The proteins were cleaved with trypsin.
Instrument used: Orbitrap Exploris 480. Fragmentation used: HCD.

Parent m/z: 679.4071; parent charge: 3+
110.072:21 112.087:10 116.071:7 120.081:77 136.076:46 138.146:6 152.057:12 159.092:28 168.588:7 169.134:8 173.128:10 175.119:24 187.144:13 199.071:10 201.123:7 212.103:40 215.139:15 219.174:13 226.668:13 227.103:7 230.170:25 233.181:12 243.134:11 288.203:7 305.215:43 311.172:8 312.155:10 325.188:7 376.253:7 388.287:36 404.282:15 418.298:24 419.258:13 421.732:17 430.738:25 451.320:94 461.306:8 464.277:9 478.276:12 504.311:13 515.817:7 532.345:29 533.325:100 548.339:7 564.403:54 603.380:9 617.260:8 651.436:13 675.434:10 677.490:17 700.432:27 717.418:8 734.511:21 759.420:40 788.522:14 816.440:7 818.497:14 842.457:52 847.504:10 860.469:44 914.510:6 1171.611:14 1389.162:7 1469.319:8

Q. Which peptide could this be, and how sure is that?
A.
#1 [TMTpro]-LDPETLESLGLIK[TMTpro]: very strong

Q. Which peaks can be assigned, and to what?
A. 305.22 cleaved tag, 418.30 b1, 451.32 y1, 533.33 b2, 564.40 y2, 677.49 y3, 734.51 y4, 759.42 b4, 842.46 b5-18, 860.47 b5, 1171.61 b8-18

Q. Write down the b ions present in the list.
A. b1, b2, b4 and b5.

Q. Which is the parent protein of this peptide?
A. THO complex subunit 2 (THOC2, Q8NI27), residues 127 to 139.

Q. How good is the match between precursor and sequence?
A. Using the theoretical m/z of 679.4093, one obtains an error of -3.3 ppm.

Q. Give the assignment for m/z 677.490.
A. At m/z 677.490 the ion is y3, which denotes the last 3 residues (LIK), charge 1+.